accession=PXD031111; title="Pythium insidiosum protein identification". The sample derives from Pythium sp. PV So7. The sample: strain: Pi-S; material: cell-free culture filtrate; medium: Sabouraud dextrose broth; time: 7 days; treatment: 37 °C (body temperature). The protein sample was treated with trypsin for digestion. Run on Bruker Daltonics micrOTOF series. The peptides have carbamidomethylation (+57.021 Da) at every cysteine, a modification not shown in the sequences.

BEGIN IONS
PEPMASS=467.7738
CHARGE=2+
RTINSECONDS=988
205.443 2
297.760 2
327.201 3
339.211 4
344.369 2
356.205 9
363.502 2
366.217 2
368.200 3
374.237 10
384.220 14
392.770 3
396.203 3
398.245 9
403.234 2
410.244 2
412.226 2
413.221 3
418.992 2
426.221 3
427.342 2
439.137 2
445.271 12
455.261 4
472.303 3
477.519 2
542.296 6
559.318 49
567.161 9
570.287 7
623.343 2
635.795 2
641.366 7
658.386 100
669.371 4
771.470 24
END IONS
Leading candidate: YLVNAVAGK, high, 99%
Modifications: none
Calculated mass: 933.5284 Da
Mass error: +5.0 ppm
Explained intensity: 71%
Bond coverage: 5 of 8
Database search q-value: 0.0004
Source protein: glycerophosphodiester phosphodiesterase (P43SY_005194, A0AAD5LMX6)
Order not fixed by the main ion series: V6-K9
Assignments: y7+ = 658.386, y6+ = 559.318, y8+ = 771.470, int. VNAV = 384.220, y5+ = 445.271, y4+ = 374.237, y7-NH3+ = 641.366, y6-NH3+ = 542.296, int. LVN = 327.201